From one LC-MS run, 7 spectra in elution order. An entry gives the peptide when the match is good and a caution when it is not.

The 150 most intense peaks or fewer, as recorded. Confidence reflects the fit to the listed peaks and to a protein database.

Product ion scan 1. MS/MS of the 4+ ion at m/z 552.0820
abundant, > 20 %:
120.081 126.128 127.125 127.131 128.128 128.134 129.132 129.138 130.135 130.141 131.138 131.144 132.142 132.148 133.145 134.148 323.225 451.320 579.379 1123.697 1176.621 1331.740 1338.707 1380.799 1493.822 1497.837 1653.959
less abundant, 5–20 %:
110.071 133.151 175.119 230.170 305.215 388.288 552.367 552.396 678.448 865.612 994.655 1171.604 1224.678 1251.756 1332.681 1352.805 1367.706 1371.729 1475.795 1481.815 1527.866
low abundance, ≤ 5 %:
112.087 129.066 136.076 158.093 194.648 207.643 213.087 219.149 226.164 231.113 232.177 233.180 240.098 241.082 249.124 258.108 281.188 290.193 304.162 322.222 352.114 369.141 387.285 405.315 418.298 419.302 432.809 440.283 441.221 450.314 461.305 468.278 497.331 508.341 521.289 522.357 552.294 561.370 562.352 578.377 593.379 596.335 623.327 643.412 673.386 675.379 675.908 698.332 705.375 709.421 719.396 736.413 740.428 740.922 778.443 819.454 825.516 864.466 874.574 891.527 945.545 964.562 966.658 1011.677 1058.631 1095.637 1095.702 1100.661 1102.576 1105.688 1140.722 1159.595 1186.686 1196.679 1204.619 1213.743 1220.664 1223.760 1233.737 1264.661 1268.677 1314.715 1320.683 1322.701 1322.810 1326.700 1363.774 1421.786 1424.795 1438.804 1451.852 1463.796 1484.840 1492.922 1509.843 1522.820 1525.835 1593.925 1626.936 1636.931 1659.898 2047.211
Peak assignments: 451.32 -> y1 +K(tmtpro), 226.16 -> y1++, 579.38 -> y2 +Q, 290.19 -> y2++, 678.45 -> y3 +V, 825.52 -> y4 +F, 865.61 -> b2 +K(tmtpro)K(tmtpro), 994.66 -> b3 +E, 1123.70 -> b4 +E, 562.35 -> b4++, 1251.76 -> b5 +Q, 1380.80 -> b6 +E, 1527.87 -> b7 +F, 1626.94 -> b8 +V, 561.37 -> y2-H2O, 1322.70 -> y8-H2O, 1105.69 -> b4-H2O, 1233.74 -> b5-H2O, 1363.77 -> b6-NH3, 405.32 -> a1, 966.66 -> a3, 1095.70 -> a4, 1223.76 -> a5, 1352.81 -> a6, 819.45 -> internal K(tmtpro)EEQ, 120.08 -> immonium F, 305.22 -> tag ion, 126.13 -> tag reporter, 127.13 -> tag reporter, 127.13 -> tag reporter, 128.13 -> tag reporter, 128.13 -> tag reporter, 129.13 -> tag reporter, 129.14 -> tag reporter, 130.14 -> tag reporter, 130.14 -> tag reporter, 131.14 -> tag reporter, 131.14 -> tag reporter, 132.14 -> tag reporter, 132.15 -> tag reporter, 133.15 -> tag reporter, 133.15 -> tag reporter, 134.15 -> tag reporter
Sequences that fit:
1) K(tmtpro)K(tmtpro)EEQEFVQK(tmtpro) (0.98)
Chemical formula: C81[13C]21H168N18[15N]6O28; Calculated monoisotopic mass: 2204.2987 Da; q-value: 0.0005; Precursor neutral mass: 2204.299 Da

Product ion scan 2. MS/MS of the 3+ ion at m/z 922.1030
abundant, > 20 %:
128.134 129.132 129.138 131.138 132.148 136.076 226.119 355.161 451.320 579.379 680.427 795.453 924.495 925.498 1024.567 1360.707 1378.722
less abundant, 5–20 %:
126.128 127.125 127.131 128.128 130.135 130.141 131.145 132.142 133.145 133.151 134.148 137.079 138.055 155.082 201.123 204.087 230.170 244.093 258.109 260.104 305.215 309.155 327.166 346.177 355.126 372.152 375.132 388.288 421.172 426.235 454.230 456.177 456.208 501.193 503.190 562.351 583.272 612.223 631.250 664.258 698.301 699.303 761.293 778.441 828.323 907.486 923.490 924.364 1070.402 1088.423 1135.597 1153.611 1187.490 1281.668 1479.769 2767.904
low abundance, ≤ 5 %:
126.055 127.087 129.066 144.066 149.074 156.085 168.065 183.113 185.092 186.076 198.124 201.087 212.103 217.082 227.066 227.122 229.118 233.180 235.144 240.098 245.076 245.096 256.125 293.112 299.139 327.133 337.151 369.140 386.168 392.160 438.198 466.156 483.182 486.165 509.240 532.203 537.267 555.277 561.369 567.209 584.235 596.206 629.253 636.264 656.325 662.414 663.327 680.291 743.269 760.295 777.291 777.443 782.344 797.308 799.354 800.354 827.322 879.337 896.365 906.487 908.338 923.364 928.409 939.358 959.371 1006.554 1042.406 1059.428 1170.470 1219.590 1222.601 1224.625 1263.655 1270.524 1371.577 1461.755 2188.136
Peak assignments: 451.32 -> y1 +K(tmtpro), 579.38 -> y2 +Q, 680.43 -> y3 +T, 795.45 -> y4 +D, 924.50 -> y5 +E, 260.10 -> b2 +MQ, 375.13 -> b3 +D, 503.19 -> b4 +Q, 631.25 -> b5 +Q, 760.30 -> b6 +E, 561.37 -> y2-H2O, 562.35 -> y2-NH3, 662.41 -> y3-H2O, 777.44 -> y4-H2O, 906.49 -> y5-H2O, 486.17 -> b4-NH3, 743.27 -> b6-NH3, 226.12 -> internal PGA, 240.10 -> internal GAE-H2O, 258.11 -> internal GAE, 327.17 -> internal TPGA, 355.16 -> internal PGAE, 372.15 -> internal QDQ, 386.17 -> internal QQE, 421.17 -> internal QEY, 454.23 -> internal PGAEV, 456.18 -> internal EYY, 501.19 -> internal DQQE, 583.27 -> internal PGAEVE, 584.24 -> internal QEYY, 136.08 -> immonium Y, 305.22 -> tag ion, 126.13 -> tag reporter, 127.13 -> tag reporter, 127.13 -> tag reporter, 128.13 -> tag reporter, 128.13 -> tag reporter, 129.13 -> tag reporter, 129.14 -> tag reporter, 130.14 -> tag reporter, 130.14 -> tag reporter, 131.14 -> tag reporter, 131.15 -> tag reporter, 132.14 -> tag reporter, 132.15 -> tag reporter, 133.15 -> tag reporter, 133.15 -> tag reporter, 134.15 -> tag reporter, 137.08 -> immonium Y 13C, 227.12 -> internal PGA 13C
Sequences that fit:
1) MQDQQEYYVTTPGAEVEDTQK(tmtpro) (0.99)
Chemical formula: C112[13C]7H183N27[15N]2O44S; Calculated monoisotopic mass: 2763.2870 Da; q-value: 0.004; Precursor neutral mass: 2763.287 Da

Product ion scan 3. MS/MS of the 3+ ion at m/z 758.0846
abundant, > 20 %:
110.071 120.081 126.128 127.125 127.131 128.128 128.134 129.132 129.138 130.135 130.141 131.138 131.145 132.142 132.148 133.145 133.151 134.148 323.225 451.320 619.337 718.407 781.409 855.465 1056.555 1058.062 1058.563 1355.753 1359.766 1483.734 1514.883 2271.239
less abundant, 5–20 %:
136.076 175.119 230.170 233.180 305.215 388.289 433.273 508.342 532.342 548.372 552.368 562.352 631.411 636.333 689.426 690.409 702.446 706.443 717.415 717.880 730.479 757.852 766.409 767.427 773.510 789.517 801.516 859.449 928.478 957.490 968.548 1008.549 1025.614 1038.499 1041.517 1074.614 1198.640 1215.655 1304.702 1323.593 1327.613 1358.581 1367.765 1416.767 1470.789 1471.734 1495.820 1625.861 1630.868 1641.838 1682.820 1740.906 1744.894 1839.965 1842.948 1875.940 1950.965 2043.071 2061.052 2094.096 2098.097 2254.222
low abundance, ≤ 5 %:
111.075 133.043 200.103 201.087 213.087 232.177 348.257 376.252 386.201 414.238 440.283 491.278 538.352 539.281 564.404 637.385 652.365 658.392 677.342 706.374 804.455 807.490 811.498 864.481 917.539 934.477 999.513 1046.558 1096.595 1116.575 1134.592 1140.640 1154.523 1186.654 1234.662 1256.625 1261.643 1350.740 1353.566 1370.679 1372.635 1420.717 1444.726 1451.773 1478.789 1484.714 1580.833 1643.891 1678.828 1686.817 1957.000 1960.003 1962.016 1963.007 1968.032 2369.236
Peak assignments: 451.32 -> y1 +K(tmtpro), 564.40 -> y2 +L, 789.52 -> y5 +GPA, 1198.64 -> y9, 1370.68 -> y11 +GD, 1471.73 -> y12 +T, 1641.84 -> y14 +AV, 1740.91 -> y15 +V, 1839.97 -> y16 +V, 433.27 -> b1 +(tmtpro)-Q, 532.34 -> b2 +V, 631.41 -> b3 +V, 702.45 -> b4 +A, 801.52 -> b5 +V, 1074.61 -> b8 +TGD, 1483.73 -> b12, 1215.66 -> b10-NH3, 305.22 -> tag ion, 126.13 -> tag reporter, 127.13 -> tag reporter, 127.13 -> tag reporter, 128.13 -> tag reporter, 128.13 -> tag reporter, 129.13 -> tag reporter, 129.14 -> tag reporter, 130.14 -> tag reporter, 130.14 -> tag reporter, 131.14 -> tag reporter, 131.15 -> tag reporter, 132.14 -> tag reporter, 132.15 -> tag reporter, 133.15 -> tag reporter, 133.15 -> tag reporter, 134.15 -> tag reporter
Sequences that fit:
1) (tmtpro)-QVVAVTGDGTNDGPALK(tmtpro) plus a sodium ion in place of a proton (+21.982 Da), site not determined (0.40)
Precursor neutral mass: 2271.232 Da

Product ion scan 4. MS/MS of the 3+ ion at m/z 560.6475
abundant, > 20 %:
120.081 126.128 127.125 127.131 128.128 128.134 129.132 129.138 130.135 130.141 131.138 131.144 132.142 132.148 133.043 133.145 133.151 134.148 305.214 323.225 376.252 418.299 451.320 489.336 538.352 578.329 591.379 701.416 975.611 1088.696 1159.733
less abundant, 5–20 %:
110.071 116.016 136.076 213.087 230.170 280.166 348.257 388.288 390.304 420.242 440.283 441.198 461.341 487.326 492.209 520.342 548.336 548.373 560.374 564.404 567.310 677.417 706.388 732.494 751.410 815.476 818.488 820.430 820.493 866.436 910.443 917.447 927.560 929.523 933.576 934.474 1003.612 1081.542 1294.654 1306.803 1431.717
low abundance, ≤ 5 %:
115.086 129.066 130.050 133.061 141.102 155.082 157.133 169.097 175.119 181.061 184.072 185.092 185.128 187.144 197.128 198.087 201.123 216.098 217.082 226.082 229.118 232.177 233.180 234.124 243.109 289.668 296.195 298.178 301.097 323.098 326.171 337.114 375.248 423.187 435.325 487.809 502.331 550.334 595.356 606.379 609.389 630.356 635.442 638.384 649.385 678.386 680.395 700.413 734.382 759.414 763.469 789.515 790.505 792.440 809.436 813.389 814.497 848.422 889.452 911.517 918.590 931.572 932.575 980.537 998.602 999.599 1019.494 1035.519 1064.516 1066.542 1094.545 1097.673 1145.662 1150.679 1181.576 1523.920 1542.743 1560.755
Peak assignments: 451.32 -> y1 +K(tmtpro), 520.34 -> y2 +S(-h2o), 591.38 -> y3 +A, 296.20 -> y3++, 751.41 -> y4 +C(cam), 866.44 -> y5 +D, 1094.55 -> y7 +DL, 376.25 -> b1 +(tmtpro)-A, 489.34 -> b2 +I, 701.42 -> b4 +PD, 814.50 -> b5 +L, 929.52 -> b6 +D, 502.33 -> y2-H2O, 734.38 -> y4-NH3, 848.42 -> y5-H2O, 911.52 -> b6-H2O, 348.26 -> a1, 461.34 -> a2, 301.10 -> internal C(cam)AS(-h2o), 326.17 -> internal IPD, 441.20 -> internal PDLD, 133.04 -> immonium C(cam), 305.21 -> tag ion, 126.13 -> tag reporter, 127.13 -> tag reporter, 127.13 -> tag reporter, 128.13 -> tag reporter, 128.13 -> tag reporter, 129.13 -> tag reporter, 129.14 -> tag reporter, 130.14 -> tag reporter, 130.14 -> tag reporter, 131.14 -> tag reporter, 131.14 -> tag reporter, 132.14 -> tag reporter, 132.15 -> tag reporter, 133.15 -> tag reporter, 133.15 -> tag reporter, 134.15 -> tag reporter
Sequences that fit:
1) (tmtpro)-AIPDLDC(cam)AS(-h2o)K(tmtpro) (0.80)
Precursor neutral mass: 1678.921 Da

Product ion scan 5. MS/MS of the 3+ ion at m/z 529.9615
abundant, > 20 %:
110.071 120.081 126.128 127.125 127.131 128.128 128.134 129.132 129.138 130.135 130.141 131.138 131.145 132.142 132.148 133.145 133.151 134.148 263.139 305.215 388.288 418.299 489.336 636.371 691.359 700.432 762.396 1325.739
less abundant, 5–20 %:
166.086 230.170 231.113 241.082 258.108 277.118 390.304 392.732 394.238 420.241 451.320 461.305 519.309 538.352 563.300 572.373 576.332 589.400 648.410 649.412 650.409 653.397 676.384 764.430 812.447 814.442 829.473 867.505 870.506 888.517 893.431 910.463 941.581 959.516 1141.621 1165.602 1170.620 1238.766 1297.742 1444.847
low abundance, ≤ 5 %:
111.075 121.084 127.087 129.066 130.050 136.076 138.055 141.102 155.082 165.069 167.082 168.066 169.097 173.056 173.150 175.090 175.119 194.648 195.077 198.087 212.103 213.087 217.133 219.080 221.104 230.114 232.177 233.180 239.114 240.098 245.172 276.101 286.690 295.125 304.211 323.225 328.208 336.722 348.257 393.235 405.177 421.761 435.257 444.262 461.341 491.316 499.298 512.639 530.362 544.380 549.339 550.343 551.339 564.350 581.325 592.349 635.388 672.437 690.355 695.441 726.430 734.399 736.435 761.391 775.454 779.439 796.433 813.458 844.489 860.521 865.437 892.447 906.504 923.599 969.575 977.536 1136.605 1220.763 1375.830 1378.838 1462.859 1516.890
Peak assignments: 166.09 -> y1 +F, 263.14 -> y2 +P, 695.44 -> y3 +K(tmtpro), 420.24 -> b1 +(tmtpro)-D, 519.31 -> b2 +V, 576.33 -> b3 +G, 691.36 -> b4 +D, 762.40 -> b5 +A, 893.43 -> b6 +M, 1325.74 -> b7 +K(tmtpro), 491.32 -> a2, 734.40 -> a5, 865.44 -> a6, 1297.74 -> a7, 635.39 -> internal AMK(tmtpro), 120.08 -> immonium F, 305.22 -> tag ion, 126.13 -> tag reporter, 127.13 -> tag reporter, 127.13 -> tag reporter, 128.13 -> tag reporter, 128.13 -> tag reporter, 129.13 -> tag reporter, 129.14 -> tag reporter, 130.14 -> tag reporter, 130.14 -> tag reporter, 131.14 -> tag reporter, 131.15 -> tag reporter, 132.14 -> tag reporter, 132.15 -> tag reporter, 133.15 -> tag reporter, 133.15 -> tag reporter, 134.15 -> tag reporter, 121.08 -> immonium F 13C
Sequences that fit:
1) (tmtpro)-DVGDAMK(tmtpro)PF (0.99)
Chemical formula: C59[13C]14H116N12[15N]4O20S; Calculated monoisotopic mass: 1586.8624 Da; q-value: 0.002; Precursor neutral mass: 1586.863 Da

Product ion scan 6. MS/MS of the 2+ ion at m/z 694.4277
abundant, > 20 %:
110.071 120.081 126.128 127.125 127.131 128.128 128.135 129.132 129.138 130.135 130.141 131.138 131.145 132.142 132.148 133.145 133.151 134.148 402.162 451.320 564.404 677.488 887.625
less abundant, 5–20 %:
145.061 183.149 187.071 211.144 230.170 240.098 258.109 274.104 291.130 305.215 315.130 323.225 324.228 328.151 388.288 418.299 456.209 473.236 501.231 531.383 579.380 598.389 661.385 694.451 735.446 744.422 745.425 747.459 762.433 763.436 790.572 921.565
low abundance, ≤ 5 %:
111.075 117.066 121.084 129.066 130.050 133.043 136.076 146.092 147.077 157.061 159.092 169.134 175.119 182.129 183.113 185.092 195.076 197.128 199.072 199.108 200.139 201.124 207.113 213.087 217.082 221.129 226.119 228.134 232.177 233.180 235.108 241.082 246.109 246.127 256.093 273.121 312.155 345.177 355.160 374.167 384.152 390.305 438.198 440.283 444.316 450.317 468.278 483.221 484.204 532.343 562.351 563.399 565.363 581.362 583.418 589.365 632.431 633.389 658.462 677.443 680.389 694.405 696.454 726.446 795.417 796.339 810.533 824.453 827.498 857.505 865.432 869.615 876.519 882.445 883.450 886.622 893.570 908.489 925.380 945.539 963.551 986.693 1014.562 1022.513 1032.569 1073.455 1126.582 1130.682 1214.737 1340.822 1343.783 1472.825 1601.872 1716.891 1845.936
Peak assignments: 451.32 -> y1 +K(tmtpro), 564.40 -> y2 +L, 677.49 -> y3 +L, 790.57 -> y4 +L, 887.63 -> y5 +P, 444.32 -> y5++, 986.69 -> y6 +V, 145.06 -> b2 +SG, 274.10 -> b3 +E, 402.16 -> b4 +Q, 501.23 -> b5 +V, 824.45 -> b8 +PLL, 256.09 -> b3-H2O, 384.15 -> b4-H2O, 483.22 -> b5-H2O, 484.20 -> b5-NH3, 117.07 -> a2, 246.11 -> a3, 374.17 -> a4, 473.24 -> a5, 169.13 -> internal VP-CO, 183.15 -> internal PL-CO, 187.07 -> internal GE, 197.13 -> internal VP, 200.14 -> internal QV-CO, 211.14 -> internal PL, 228.13 -> internal QV, 240.10 -> internal EQ-H2O, 258.11 -> internal EQ, 315.13 -> internal GEQ, 324.23 -> internal PLL, 305.22 -> tag ion, 126.13 -> tag reporter, 127.13 -> tag reporter, 127.13 -> tag reporter, 128.13 -> tag reporter, 128.14 -> tag reporter, 129.13 -> tag reporter, 129.14 -> tag reporter, 130.14 -> tag reporter, 130.14 -> tag reporter, 131.14 -> tag reporter, 131.15 -> tag reporter, 132.14 -> tag reporter, 132.15 -> tag reporter, 133.15 -> tag reporter, 133.15 -> tag reporter, 134.15 -> tag reporter
Sequences that fit:
1) SGEQVPLLLK(tmtpro) (0.99)
Chemical formula: C57[13C]7H111N13[15N]2O18; Calculated monoisotopic mass: 1386.8407 Da; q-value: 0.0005; Precursor neutral mass: 1386.841 Da

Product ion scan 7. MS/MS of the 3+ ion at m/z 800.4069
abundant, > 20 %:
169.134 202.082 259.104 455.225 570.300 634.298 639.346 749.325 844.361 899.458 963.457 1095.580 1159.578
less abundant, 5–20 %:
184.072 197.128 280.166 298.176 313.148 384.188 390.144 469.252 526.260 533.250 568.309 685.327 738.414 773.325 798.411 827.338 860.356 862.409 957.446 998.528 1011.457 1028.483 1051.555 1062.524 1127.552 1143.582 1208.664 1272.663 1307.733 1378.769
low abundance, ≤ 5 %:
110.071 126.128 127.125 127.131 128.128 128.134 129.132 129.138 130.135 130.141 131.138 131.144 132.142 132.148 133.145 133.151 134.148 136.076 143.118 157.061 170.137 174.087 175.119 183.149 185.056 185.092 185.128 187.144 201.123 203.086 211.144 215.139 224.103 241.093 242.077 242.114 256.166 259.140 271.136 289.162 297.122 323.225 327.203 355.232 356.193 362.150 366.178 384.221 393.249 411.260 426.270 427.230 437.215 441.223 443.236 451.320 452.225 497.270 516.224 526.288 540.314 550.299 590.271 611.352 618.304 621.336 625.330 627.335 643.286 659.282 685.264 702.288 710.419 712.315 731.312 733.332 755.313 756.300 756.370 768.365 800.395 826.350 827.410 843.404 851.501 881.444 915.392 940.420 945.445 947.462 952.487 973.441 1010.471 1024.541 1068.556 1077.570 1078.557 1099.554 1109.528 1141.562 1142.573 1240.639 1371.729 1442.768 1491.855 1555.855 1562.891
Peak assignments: 175.12 -> y1 +R, 289.16 -> y2 +N, 533.25 -> y4 +PM(ox), 634.30 -> y5 +T, 749.33 -> y6 +D, 862.41 -> y7 +L, 963.46 -> y8 +T, 1062.52 -> y9 +V, 1159.58 -> y10 +P, 1272.66 -> y11 +L, 1371.73 -> y12 +V, 1442.77 -> y13 +A, 1555.86 -> y14 +I, 202.08 -> b2 +NS, 259.10 -> b3 +G, 390.14 -> b4 +M, 702.29 -> b8, 773.33 -> b9 +A, 844.36 -> b10 +A, 957.45 -> b11 +I, 1028.48 -> b12 +A, 1127.55 -> b13 +V, 1240.64 -> b14 +L, 469.25 -> y4-CH4SO, 516.22 -> y4-NH3, 570.30 -> y5-CH4SO, 685.33 -> y6-CH4SO, 731.31 -> y6-H2O, 798.41 -> y7-CH4SO, 899.46 -> y8-CH4SO, 945.45 -> y8-H2O, 998.53 -> y9-CH4SO, 1095.58 -> y10-CH4SO, 1141.56 -> y10-H2O, 1208.66 -> y11-CH4SO, 1307.73 -> y12-CH4SO, 1378.77 -> y13-CH4SO, 1491.86 -> y14-CH4SO, 1562.89 -> y15-CH4SO, 184.07 -> b2-H2O, 185.06 -> b2-NH3, 241.09 -> b3-H2O, 242.08 -> b3-NH3, 685.26 -> b8-NH3, 755.31 -> b9-H2O, 756.30 -> b9-NH3, 826.35 -> b10-H2O, 827.34 -> b10-NH3, 940.42 -> b11-NH3, 1010.47 -> b12-H2O, 1011.46 -> b12-NH3, 174.09 -> a2, 362.15 -> a4, 1099.55 -> a13, 169.13 -> internal PV-CO, 183.15 -> internal LP-CO, 185.09 -> internal PS, 185.13 -> internal AI, 187.14 -> internal TL-CO, 197.13 -> internal PV, 201.12 -> internal VT, 211.14 -> internal LP, 215.14 -> internal TL, 224.10 -> internal PSG-H2O, 242.11 -> internal PSG, 256.17 -> internal AAI, 280.17 -> internal PVT-H2O, 298.18 -> internal PVT, 313.15 -> internal PSGA, 327.20 -> internal AAAI, 355.23 -> internal AIAV, 384.19 -> internal PSGAA, 411.26 -> internal LPVT, 455.23 -> internal PSGAAA, 526.29 -> internal PVTLD, 627.34 -> internal PVTLDT, 126.13 -> tag reporter, 127.13 -> tag reporter, 127.13 -> tag reporter, 128.13 -> tag reporter, 128.13 -> tag reporter, 129.13 -> tag reporter, 129.14 -> tag reporter, 130.14 -> tag reporter, 130.14 -> tag reporter, 131.14 -> tag reporter, 131.14 -> tag reporter, 132.14 -> tag reporter, 132.15 -> tag reporter, 133.15 -> tag reporter, 133.15 -> tag reporter, 134.15 -> tag reporter, 170.14 -> internal PV-CO 13C, 203.09 -> b2 13C, 1142.57 -> y10-H2O 13C
Sequences that fit:
1) NSGMPSGAAAIAVLPVTLDTPM(ox)NR (0.90)
2) NSGMPSGAAAIAVLPVTLDTP(ox)MNR (0.05)
The doubt is over which residue is modified.
Chemical formula: C101H171N29O34S2; Calculated monoisotopic mass: 2398.1985 Da; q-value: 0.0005; Precursor neutral mass: 2398.199 Da

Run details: Sample from Rattus norvegicus. Sample conditions: material: hippocampus; time: young adult (8 weeks old at start); tmt mix: ethanol gavage and water gavage rats; fraction: 1. The protease used was trypsin. The data come from Q Exactive HF.